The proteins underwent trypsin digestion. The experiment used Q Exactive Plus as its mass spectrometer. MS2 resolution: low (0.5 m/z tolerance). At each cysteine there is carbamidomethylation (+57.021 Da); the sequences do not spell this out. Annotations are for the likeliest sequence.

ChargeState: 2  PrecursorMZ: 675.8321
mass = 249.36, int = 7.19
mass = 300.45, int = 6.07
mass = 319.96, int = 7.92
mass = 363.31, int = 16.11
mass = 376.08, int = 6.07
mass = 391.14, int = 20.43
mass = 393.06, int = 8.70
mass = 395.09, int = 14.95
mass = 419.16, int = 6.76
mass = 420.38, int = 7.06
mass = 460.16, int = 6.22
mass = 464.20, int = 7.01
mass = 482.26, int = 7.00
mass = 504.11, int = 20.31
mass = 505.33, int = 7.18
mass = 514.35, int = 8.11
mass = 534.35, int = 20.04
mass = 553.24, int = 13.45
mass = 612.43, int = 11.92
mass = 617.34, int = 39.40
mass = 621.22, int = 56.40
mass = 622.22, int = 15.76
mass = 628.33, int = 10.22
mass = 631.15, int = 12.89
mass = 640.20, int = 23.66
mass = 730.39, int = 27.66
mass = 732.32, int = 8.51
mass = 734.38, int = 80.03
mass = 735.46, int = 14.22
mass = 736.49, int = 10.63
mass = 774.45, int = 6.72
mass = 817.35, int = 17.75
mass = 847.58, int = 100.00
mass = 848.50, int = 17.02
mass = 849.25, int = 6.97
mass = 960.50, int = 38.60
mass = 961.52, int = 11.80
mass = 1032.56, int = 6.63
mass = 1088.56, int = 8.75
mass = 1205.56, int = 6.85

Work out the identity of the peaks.
m/z 319.96: b3+
m/z 391.14: b4+
m/z 419.16: y4+
m/z 504.11: b5+
m/z 534.35: y5+
m/z 617.34: b6+
m/z 621.22: y6+
m/z 622.22: y6+ isotope
m/z 730.39: b7+
m/z 734.38: y7+
m/z 735.46: y7+ isotope
m/z 817.35: b8+
m/z 847.58: y8+
m/z 848.50: y8+ isotope
m/z 960.50: y9+
m/z 961.52: y9+ isotope
m/z 1088.56: y11+

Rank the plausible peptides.
M[+15.9949]DGAIILSDSGQK (very strong)